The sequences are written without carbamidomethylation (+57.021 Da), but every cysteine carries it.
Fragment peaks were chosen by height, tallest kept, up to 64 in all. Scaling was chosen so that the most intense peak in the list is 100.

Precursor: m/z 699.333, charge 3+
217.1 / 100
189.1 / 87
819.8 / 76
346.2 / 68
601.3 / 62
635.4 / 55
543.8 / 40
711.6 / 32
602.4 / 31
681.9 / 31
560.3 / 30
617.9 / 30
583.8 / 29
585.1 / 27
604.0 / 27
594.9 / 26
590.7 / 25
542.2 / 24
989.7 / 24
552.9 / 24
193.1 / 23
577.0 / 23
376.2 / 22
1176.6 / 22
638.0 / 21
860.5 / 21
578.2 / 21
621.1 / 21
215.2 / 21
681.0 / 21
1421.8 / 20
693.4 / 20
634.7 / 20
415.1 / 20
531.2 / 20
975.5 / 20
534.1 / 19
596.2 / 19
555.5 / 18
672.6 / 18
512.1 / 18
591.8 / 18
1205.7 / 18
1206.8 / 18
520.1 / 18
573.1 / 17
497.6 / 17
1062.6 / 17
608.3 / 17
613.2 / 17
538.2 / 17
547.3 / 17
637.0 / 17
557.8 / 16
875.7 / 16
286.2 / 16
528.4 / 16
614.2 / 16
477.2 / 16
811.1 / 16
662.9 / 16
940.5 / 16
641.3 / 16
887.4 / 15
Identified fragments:
a2: 189.1
b2: 217.1
b3: 346.2
y3: 376.2
y5: 601.3
y5+i: 602.4
precursor-H2O³⁺: 693.4
y13²⁺: 711.6
y15²⁺: 819.8
y8: 860.5
y17²⁺: 940.5
b18²⁺: 975.5
y9: 989.7
y11: 1205.7
y13: 1421.8
Top hit: SEEISESESEETSAPKKTK
Probability: 0.99
Competing matches: none
Modified residues: none | Molecular formula: C85H142N22O39 | Monoisotopic mass: 2094.9805 Da | Bond coverage: 10 of 18 | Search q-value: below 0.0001 | Protein match: Atrophin-1 (Atn1, O35126) | Organism: Mus musculus | Order not shown by the fragments: S1-E2, S5-E6, S7-E8, S9-E10, T12-A14, P15-K16, K17-T18

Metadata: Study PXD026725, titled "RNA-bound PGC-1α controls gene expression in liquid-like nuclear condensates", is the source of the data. Organism: Mus musculus. Protein digestion was performed with trypsin. Low-resolution MS/MS; allow 0.5 m/z on fragment masses.